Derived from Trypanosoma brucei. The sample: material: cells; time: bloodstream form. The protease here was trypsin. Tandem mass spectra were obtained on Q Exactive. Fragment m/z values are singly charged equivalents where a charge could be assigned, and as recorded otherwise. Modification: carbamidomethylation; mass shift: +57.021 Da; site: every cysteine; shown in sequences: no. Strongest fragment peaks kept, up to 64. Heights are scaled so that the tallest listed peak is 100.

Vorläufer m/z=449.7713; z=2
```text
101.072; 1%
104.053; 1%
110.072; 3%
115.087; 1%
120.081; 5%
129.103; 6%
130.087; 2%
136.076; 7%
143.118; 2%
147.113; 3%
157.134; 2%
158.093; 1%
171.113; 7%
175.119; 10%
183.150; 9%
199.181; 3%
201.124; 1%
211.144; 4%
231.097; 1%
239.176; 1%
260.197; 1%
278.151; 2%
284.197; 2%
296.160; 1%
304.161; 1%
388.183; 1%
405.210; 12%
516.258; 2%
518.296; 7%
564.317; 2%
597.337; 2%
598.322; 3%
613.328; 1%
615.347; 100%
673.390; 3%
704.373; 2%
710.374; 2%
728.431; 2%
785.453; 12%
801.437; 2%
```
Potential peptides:
* IGIPITER [99%]
Calculated mass: 897.5284 Da | Error: -0.4 ppm | Matched intensity: 76% | Bond coverage: 7 of 7 | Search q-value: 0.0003 | Taxon: Trypanosoma brucei | Residues whose order the peaks leave open: none
Assignments:
mz,ion
143.118,a2
158.093,y1-NH3
171.113,b2
175.119,y1
183.150,int(IP-CO)
211.144,int(IP)
231.097,int(TE)
284.197,b3
304.161,y2
388.183,y3-NH3
405.210,y3
518.296,y4
597.337,y5-H2O
598.322,y5-NH3
615.347,y5
728.431,y6
785.453,y7